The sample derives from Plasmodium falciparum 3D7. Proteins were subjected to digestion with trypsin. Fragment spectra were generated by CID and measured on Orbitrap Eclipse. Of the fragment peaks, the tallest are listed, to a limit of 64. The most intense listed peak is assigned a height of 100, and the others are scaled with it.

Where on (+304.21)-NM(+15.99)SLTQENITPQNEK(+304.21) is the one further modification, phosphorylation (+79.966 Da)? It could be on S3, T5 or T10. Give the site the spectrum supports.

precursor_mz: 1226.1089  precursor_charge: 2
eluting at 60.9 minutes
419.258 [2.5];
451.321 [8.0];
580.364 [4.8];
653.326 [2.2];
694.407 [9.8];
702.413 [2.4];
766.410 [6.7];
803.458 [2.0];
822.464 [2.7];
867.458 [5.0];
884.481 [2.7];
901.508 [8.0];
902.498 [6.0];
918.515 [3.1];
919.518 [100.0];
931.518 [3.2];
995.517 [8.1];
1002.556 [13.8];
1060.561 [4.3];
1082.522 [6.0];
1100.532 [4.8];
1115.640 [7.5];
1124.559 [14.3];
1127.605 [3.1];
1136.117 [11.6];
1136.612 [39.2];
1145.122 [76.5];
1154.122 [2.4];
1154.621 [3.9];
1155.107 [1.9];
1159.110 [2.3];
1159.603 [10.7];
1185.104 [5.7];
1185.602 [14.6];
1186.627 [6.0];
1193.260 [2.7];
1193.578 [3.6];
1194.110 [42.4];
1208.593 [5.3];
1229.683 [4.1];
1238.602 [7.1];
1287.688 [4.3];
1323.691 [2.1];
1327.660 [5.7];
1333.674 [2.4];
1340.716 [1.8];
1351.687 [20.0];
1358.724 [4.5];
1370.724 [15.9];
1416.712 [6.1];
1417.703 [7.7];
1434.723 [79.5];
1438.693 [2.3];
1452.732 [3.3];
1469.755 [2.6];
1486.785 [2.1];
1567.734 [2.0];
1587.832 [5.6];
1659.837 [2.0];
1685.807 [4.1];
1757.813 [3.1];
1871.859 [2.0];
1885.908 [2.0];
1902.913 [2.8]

T10 accounts for b6 at 995.517, b7 at 1124.559 and b9 at 1351.687, which T5 cannot do. The signal assigned to b6 at 995.517, b7 at 1124.559 and b9 at 1351.687 is compatible with T10 and not with S3. (+304.21)-NM(+15.99)SLTQENIT(+79.97)PQNEK(+304.21), with T10 as the site.

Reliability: 0.99
Matched peaks: 419.258: b1 | 451.321: y1 | 580.364: y2 | 653.326: b3 | 694.407: y3 | 702.413: b4-CH4SO | 766.410: b4 | 803.458: b5-CH4SO | 822.464: y4 | 867.458: b5 | 901.508: y5-H2O | 902.498: y5-NH3 | 919.518: y5 | 931.518: b6-CH4SO | 995.517: b6 | 1002.556: y6-H3PO4 | 1060.561: b7-CH4SO | 1082.522: y6-H2O | 1100.532: y6 | 1115.640: y7-H3PO4 | 1124.559: b7 | 1194.110: precursor-CH4SO 2+ | 1229.683: y8-H3PO4 | 1238.602: b8 | 1287.688: b9-CH4SO | 1323.691: a9 | 1327.660: y8 | 1333.674: b9-H2O | 1351.687: b9 | 1358.724: y9-H3PO4 | 1434.723: b10-H3PO4 | 1438.693: y9-H2O | 1486.785: y10-H3PO4 | 1567.734: y10-NH3 | 1587.832: y11-H3PO4 | 1659.837: b12-H3PO4 | 1685.807: y11 | 1757.813: b12 | 1871.859: b13 | 1902.913: b14-H3PO4